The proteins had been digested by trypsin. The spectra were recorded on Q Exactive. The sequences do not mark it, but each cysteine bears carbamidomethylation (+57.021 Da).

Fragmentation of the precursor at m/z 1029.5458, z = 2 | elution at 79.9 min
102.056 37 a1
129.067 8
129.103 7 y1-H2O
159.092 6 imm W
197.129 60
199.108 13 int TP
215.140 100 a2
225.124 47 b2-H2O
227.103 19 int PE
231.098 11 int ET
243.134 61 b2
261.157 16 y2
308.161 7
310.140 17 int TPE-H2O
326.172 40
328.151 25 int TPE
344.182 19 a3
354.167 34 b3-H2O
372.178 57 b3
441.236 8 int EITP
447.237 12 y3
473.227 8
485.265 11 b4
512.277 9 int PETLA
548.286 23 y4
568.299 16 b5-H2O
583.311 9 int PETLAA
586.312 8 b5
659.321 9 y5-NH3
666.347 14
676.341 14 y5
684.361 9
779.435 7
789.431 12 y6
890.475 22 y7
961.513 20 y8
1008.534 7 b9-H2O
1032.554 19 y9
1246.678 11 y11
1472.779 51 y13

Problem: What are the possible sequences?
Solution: EIEITPETLAATLQTWNK
Assignment confidence: firm

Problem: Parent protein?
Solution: Urocanate reductase (FUT82_06015, A0AAE6ISU1, Treponema phagedenis), residues 496 to 513 (other genes whose proteins hold it: 1).